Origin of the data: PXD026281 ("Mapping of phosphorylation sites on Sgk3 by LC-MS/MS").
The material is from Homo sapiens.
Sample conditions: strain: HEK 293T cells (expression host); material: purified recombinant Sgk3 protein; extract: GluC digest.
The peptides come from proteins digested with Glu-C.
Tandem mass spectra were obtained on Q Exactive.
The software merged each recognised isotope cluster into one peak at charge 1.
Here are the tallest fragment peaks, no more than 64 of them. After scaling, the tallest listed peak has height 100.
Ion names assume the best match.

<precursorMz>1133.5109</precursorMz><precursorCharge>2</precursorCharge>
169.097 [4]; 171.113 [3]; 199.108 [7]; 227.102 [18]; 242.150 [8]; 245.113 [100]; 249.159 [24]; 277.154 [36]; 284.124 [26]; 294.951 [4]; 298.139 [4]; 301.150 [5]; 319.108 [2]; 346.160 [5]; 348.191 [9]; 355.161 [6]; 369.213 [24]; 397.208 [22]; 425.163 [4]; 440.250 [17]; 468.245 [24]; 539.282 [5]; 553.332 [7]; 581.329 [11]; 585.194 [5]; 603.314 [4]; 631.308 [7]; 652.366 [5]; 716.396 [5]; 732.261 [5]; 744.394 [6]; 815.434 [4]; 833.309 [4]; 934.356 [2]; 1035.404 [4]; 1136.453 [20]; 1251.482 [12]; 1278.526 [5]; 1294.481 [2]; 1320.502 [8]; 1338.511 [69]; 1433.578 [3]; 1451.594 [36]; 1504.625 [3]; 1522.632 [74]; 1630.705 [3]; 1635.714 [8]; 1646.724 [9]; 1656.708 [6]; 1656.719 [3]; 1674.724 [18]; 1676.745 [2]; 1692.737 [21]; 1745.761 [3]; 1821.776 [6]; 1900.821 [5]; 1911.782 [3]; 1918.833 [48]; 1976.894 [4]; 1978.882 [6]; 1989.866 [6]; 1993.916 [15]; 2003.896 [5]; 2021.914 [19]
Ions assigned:
| m/z | ion |
|---|---|
| 245.113 | y_2 +PE |
| 1911.782 | y_17 |
| 171.113 | b_2 +GI |
| 242.150 | b_3 +A |
| 1674.724 | b_16 |
| 2021.914 | b_19 +YLA |
| 227.102 | y_2-H2O |
| 298.139 | y_3-H2O |
| 539.282 | b_6-H2O |
| 1656.719 | b_16-H2O |
| 2003.896 | b_19-H2O |
| 1646.724 | a_16 |
| 1993.916 | a_19 |
| 319.108 | internal C(cam)GT |
| 348.191 | internal YLA |
Best match: GIAISDTTTTFC(cam)GTPEYLAPE with a sodium ion in place of a proton (+21.982 Da); the site is not settled
Confidence: 40%
Neutral mass: 2265.007 Da